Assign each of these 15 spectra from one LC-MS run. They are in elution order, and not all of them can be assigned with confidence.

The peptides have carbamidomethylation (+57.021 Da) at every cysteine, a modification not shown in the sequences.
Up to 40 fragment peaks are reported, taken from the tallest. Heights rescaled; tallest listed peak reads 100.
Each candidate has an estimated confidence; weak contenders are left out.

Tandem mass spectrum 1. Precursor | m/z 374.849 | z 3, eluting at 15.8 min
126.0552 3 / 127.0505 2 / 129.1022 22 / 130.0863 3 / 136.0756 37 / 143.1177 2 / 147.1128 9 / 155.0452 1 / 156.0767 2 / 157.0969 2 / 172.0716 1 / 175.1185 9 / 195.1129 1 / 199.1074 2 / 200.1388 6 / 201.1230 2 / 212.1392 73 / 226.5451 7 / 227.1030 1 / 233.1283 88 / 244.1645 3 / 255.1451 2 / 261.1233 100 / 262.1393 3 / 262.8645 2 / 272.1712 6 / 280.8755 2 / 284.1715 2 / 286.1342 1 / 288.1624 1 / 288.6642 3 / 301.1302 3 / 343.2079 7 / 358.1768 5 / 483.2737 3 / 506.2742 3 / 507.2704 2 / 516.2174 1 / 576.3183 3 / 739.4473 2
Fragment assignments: 136.0756 (Imm-Y), 175.1185 (y1), 255.1451 (y2-NH3), 272.1712 (y2), 301.1302 (b2), 343.2079 (y3), 506.2742 (y4), 516.2174 (b5)
Call: YHSAGTYAPR
Chance of being right: 0.85
Theoretical neutral mass: 1121.5254 Da; Organism: Fervidobacterium pennivorans; Observed mass: 1121.525 Da

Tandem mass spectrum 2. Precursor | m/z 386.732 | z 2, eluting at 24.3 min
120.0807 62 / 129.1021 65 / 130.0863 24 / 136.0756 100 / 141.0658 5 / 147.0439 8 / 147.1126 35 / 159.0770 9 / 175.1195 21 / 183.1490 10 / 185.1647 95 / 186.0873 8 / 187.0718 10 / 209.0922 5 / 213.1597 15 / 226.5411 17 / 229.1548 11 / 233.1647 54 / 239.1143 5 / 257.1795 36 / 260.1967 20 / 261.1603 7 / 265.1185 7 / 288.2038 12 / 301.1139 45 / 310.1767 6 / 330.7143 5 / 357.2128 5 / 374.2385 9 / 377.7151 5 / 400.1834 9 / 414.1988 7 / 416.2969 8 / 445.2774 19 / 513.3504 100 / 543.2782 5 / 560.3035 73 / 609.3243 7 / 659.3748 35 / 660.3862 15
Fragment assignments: 129.1021 (y1-H2O), 130.0863 (y1-NH3), 147.1126 (y1), 185.1647 (a2), 213.1597 (b2), 260.1967 (y2), 301.1139 (DAN internal), 310.1767 (b3-H2O), 357.2128 (y3-NH3), 374.2385 (y3), 400.1834 (VDAN internal), 414.1988 (DANI internal), 445.2774 (y4), 543.2782 (y5-NH3), 560.3035 (y5), 609.3243 (b6-NH3), 659.3748 (y6)
Call: LVDANIK
Chance of being right: 0.99
Theoretical neutral mass: 771.4491 Da; Organism: Fervidobacterium pennivorans; Observed mass: 771.449 Da

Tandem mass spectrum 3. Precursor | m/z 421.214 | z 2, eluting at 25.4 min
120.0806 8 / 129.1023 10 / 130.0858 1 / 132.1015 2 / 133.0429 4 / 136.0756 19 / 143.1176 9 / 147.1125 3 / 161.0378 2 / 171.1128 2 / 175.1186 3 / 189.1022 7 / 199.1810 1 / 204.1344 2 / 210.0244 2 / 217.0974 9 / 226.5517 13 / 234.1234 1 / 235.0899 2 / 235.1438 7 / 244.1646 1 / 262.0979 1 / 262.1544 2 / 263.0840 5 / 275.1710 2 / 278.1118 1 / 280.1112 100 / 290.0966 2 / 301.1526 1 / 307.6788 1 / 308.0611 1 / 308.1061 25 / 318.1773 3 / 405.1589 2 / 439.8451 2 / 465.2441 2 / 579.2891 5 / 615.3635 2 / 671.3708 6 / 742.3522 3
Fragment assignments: 120.0806 (Imm-F), 129.1023 (y1-H2O), 130.0858 (y1-NH3), 136.0756 (Imm-Y), 147.1125 (y1), 204.1344 (y2), 235.1438 (a2), 301.1526 (y3-NH3), 318.1773 (y3), 465.2441 (y4), 579.2891 (y5), 742.3522 (y6)
Call: VYNFNGK
Chance of being right: 0.95
Theoretical neutral mass: 840.4130 Da; Organism: Fervidobacterium pennivorans; Observed mass: 840.413 Da

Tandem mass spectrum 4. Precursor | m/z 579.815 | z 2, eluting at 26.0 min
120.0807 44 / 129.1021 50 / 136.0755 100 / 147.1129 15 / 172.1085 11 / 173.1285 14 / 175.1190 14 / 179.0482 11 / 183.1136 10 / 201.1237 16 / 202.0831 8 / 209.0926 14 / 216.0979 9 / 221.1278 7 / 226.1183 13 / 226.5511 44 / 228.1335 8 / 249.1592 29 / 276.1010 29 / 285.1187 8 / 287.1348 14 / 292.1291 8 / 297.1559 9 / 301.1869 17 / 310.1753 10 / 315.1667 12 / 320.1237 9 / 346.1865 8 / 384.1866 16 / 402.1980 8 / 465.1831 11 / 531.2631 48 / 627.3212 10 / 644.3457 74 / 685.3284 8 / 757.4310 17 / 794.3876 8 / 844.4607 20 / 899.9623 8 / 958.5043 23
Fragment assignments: 173.1285 (a2), 183.1136 (b2-H2O), 201.1237 (b2), 297.1559 (b3-H2O), 315.1667 (b3), 346.1865 (y3), 384.1866 (b4-H2O), 402.1980 (b4), 531.2631 (y5), 627.3212 (y6-NH3), 644.3457 (y6), 757.4310 (y7), 844.4607 (y8), 958.5043 (y9)
Call: VTNSIIGQGRN
Chance of being right: 0.99
Theoretical neutral mass: 1157.6153 Da; Organism: Fervidobacterium pennivorans; Observed mass: 1157.615 Da

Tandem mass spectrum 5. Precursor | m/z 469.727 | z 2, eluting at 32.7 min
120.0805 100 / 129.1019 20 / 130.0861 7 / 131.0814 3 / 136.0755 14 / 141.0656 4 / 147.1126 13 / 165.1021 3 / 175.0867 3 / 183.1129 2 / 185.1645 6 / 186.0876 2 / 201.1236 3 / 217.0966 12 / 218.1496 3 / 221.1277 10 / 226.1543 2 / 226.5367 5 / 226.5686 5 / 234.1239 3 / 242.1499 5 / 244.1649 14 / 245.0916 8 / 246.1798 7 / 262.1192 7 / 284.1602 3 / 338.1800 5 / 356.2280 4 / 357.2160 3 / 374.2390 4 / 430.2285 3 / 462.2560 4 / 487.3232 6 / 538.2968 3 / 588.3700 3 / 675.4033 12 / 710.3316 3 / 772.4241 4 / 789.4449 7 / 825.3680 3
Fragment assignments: 120.0805 (Imm-F), 129.1019 (y1-H2O), 130.0861 (y1-NH3), 147.1126 (y1), 201.1236 (a2), 710.3316 (y6), 825.3680 (y7)
Call: LDTEGFEK
Chance of being right: 0.60
Observed mass: 937.439 Da

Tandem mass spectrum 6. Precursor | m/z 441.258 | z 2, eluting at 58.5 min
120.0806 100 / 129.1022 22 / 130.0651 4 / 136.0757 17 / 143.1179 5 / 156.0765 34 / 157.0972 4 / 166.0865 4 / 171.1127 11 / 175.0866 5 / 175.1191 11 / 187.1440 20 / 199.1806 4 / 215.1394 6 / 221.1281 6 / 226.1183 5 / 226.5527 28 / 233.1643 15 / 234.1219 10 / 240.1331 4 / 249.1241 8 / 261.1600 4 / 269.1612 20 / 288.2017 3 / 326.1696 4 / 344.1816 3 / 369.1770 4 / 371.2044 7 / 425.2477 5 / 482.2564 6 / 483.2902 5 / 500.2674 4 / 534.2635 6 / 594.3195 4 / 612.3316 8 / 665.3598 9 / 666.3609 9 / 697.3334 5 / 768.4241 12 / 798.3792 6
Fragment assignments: 143.1179 (a2), 156.0765 (y1), 171.1127 (b2), 269.1612 (y2), 326.1696 (ETI-H2O internal), 344.1816 (ETI internal), 482.2564 (b5-H2O), 483.2902 (y4), 500.2674 (b5), 594.3195 (y5-H2O), 612.3316 (y5), 768.4241 (y7)
Call: LGVETIIH
Chance of being right: 0.99
Theoretical neutral mass: 880.5018 Da; Organism: Fervidobacterium pennivorans; Observed mass: 880.501 Da

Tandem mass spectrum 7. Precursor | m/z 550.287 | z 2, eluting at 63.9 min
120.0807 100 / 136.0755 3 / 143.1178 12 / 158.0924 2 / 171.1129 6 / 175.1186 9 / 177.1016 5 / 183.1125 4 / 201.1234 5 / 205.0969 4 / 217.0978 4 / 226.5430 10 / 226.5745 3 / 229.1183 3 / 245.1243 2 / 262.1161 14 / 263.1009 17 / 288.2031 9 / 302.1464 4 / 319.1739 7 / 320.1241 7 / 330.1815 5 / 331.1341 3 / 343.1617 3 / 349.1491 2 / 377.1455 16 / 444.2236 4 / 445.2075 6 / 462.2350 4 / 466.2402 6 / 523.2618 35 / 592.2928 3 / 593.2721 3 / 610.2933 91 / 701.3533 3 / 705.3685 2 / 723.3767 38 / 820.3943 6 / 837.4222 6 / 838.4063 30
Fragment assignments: 136.0755 (Imm-Y), 143.1178 (a2), 171.1129 (b2), 701.3533 (y5)
Call: GLEVYYLDK
Chance of being right: 0.25
Observed mass: 1098.559 Da

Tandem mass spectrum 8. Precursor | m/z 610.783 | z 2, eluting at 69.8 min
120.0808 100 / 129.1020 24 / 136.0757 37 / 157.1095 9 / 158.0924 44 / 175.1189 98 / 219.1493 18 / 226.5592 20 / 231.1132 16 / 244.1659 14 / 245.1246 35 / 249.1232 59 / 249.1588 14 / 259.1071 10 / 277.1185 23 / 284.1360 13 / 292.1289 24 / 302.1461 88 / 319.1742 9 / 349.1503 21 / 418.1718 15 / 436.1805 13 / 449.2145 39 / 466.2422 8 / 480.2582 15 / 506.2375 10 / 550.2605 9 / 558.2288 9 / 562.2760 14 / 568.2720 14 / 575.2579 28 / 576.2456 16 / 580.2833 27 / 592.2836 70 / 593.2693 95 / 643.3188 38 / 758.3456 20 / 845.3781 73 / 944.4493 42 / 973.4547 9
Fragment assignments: 120.0808 (Imm-F), 136.0757 (Imm-Y), 157.1095 (y1-H2O), 158.0924 (y1-NH3), 175.1189 (y1), 249.1232 (a2), 259.1071 (b2-H2O), 277.1185 (b2), 480.2582 (y4), 643.3188 (y5), 758.3456 (y6), 845.3781 (y7), 944.4493 (y8)
Call: Q(+0.98)FVSDYFTGR
Chance of being right: 0.95
Theoretical neutral mass: 1219.5510 Da; Organism: Fervidobacterium pennivorans; Observed mass: 1219.551 Da

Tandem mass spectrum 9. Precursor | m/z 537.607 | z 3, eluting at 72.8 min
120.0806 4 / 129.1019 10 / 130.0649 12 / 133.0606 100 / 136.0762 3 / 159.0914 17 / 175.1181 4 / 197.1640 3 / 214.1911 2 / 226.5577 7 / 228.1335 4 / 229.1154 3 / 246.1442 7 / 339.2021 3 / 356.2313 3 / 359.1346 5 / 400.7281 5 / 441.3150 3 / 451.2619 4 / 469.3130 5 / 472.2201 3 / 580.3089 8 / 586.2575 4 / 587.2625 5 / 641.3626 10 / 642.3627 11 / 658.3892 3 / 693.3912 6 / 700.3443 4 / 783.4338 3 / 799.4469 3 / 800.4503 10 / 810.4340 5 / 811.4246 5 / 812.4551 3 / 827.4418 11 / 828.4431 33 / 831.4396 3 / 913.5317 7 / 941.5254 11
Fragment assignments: 136.0762 (Imm-Y), 175.1181 (y1), 451.2619 (y3), 580.3089 (y4), 693.3912 (y5)
Call: TKQ(+0.98)EIDAMIEYIR
Chance of being right: 0.50
Observed mass: 1609.799 Da

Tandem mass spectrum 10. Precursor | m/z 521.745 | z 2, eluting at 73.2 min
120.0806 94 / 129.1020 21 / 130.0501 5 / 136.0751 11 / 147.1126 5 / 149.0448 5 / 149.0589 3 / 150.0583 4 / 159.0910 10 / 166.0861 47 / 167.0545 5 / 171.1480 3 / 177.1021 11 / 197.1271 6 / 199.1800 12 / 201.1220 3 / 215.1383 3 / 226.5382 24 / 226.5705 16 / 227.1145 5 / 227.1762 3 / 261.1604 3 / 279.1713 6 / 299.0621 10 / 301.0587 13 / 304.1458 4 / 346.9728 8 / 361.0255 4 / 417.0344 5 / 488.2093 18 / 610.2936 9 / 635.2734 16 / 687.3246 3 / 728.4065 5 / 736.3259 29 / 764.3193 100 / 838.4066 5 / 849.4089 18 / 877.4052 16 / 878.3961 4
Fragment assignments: 120.0806 (Imm-F), 166.0861 (y1), 227.1145 (b2-NH3), 261.1604 (y2-H2O), 279.1713 (y2), 488.2093 (b4), 635.2734 (b5), 736.3259 (a6), 764.3193 (b6), 849.4089 (a7), 877.4052 (b7)
Call: SREDFEIF
Chance of being right: 0.95
Theoretical neutral mass: 1041.4767 Da; Organism: Fervidobacterium pennivorans; Observed mass: 1041.475 Da

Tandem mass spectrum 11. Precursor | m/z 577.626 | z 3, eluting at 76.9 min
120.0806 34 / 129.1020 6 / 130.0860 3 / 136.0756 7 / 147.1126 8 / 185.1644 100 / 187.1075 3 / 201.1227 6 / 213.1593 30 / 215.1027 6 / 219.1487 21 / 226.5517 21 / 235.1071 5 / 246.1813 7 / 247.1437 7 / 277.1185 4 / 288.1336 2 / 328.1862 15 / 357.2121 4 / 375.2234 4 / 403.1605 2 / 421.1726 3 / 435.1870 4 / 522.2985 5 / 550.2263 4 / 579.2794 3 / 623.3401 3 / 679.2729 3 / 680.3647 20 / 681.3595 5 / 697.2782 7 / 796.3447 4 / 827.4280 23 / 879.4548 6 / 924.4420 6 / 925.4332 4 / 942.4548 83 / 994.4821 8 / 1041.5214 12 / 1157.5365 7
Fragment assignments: 120.0806 (Imm-F), 129.1020 (y1-H2O), 130.0860 (y1-NH3), 136.0756 (Imm-Y), 147.1126 (y1), 219.1487 (a2), 247.1437 (b2), 328.1862 (VDI internal), 579.2794 (y10^2), 879.4548 (y8), 994.4821 (y9), 1157.5365 (y10)
Call: FVVDIYDGDGDKFLK
Chance of being right: 0.90
Theoretical neutral mass: 1729.8563 Da; Organism: Fervidobacterium pennivorans; Observed mass: 1729.856 Da

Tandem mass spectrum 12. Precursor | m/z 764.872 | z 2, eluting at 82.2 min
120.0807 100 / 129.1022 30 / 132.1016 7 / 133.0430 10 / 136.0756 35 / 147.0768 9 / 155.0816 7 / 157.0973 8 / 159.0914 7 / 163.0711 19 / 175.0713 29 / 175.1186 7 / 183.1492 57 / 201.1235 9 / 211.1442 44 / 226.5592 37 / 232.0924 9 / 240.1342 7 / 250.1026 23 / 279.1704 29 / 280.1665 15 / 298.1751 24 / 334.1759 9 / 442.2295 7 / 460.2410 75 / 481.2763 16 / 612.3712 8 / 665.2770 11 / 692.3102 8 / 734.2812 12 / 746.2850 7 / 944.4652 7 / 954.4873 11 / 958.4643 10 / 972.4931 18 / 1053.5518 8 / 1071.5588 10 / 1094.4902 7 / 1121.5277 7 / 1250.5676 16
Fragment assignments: 120.0807 (Imm-F), 129.1022 (a2), 132.1016 (y1), 133.0430 (Imm-C(cam)), 136.0756 (Imm-Y), 157.0973 (b2), 279.1704 (y2), 958.4643 (b9), 1121.5277 (b10), 1250.5676 (b11)
Call: GVGCLVKEDYEFL
Chance of being right: 0.75
Observed mass: 1527.729 Da

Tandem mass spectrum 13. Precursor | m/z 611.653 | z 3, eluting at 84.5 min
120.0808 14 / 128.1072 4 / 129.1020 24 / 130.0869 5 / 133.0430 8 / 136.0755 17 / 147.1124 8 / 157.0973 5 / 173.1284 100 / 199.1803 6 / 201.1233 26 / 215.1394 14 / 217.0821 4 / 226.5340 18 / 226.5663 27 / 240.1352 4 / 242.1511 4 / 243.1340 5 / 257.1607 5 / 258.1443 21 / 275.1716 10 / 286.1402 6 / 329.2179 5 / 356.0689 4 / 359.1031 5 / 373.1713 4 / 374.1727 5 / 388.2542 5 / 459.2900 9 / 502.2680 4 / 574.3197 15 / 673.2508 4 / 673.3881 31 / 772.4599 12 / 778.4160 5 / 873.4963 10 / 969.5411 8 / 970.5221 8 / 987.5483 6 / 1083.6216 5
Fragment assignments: 129.1020 (y1-H2O), 130.0869 (y1-NH3), 133.0430 (Imm-C(cam)), 147.1124 (y1), 157.0973 (GV internal), 173.1284 (a2), 201.1233 (b2), 217.0821 (DT internal), 240.1352 (b3-H2O), 242.1511 (IQ internal), 257.1607 (y2-H2O), 258.1443 (b3), 275.1716 (y2), 286.1402 (VDA internal), 373.1713 (GVDT internal), 388.2542 (y3), 459.2900 (y4), 574.3197 (y5), 673.3881 (y6), 772.4599 (y7), 873.4963 (y8), 969.5411 (y9-H2O), 970.5221 (y9-NH3), 987.5483 (y9)
Call: SIGVDTCLNTVVDAIQK
Chance of being right: 0.99
Theoretical neutral mass: 1831.9350 Da; Organism: Fervidobacterium pennivorans; Observed mass: 1831.937 Da

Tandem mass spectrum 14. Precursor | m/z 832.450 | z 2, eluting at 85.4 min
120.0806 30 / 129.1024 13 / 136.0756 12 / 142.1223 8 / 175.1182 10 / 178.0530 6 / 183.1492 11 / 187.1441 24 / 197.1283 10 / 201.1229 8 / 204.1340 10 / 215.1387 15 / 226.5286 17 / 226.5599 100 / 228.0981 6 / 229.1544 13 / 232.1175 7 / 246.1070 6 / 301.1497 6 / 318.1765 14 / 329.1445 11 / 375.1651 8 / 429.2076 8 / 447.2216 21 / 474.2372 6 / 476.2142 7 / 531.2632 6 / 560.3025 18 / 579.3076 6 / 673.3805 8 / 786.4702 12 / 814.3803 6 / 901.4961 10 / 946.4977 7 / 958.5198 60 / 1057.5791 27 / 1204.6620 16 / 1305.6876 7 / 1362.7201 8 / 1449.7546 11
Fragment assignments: 120.0806 (Imm-F), 129.1024 (y1-H2O), 187.1441 (a2), 197.1283 (b2-H2O), 204.1340 (y2), 215.1387 (b2), 228.0981 (TSG-H2O internal), 246.1070 (TSG internal), 301.1497 (y3-NH3), 318.1765 (y3), 429.2076 (y4-H2O), 447.2216 (y4), 560.3025 (y5), 673.3805 (y6), 786.4702 (y7), 901.4961 (y8), 958.5198 (y9), 1057.5791 (y10), 1204.6620 (y11), 1362.7201 (y13), 1449.7546 (y14)
Call: ITSGTFVGDLLIENGK
Chance of being right: 0.50
Close rivals: ITSGTFVGDILIENGK 0.50
These differ only by I and L, which have the same mass.
Observed mass: 1662.885 Da

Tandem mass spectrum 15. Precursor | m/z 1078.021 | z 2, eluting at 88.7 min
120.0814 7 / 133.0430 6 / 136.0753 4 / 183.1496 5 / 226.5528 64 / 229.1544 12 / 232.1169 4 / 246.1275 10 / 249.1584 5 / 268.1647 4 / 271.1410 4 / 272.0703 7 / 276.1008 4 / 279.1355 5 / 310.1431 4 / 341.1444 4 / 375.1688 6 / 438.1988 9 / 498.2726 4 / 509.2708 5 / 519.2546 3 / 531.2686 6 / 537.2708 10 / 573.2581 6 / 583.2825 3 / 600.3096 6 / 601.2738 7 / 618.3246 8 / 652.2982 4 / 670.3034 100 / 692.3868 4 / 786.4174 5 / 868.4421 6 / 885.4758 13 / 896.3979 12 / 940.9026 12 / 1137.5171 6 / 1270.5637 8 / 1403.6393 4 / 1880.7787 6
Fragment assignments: 120.0814 (Imm-F), 136.0753 (Imm-Y), 268.1647 (VPA internal), 271.1410 (VGN internal), 341.1444 (NPE internal), 375.1688 (PYN internal), 438.1988 (NPEP internal), 519.2546 (b5), 573.2581 (y6), 600.3096 (b6-H2O), 618.3246 (b6), 652.2982 (y7-H2O), 670.3034 (y7), 786.4174 (b8), 868.4421 (b9-NH3), 885.4758 (b9), 896.3979 (y9), 1270.5637 (y12)
Call: FTVGNVPAVPYNPEPPDGAVD
Chance of being right: 0.90
Theoretical neutral mass: 2154.0269 Da; Organism: Fervidobacterium pennivorans; Observed mass: 2154.027 Da

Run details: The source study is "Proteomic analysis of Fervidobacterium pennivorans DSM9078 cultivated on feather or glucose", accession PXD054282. The sample was obtained from Fervidobacterium pennivorans DSM 9078. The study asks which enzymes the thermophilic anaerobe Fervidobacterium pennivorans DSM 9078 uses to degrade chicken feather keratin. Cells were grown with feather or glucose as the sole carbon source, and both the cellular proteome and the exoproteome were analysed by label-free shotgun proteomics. Recorded for this sample: strain: DSM 9078; genome: CP003260. Cleavage enzyme: trypsin. What were the spectra measured on? Orbitrap Exploris 480.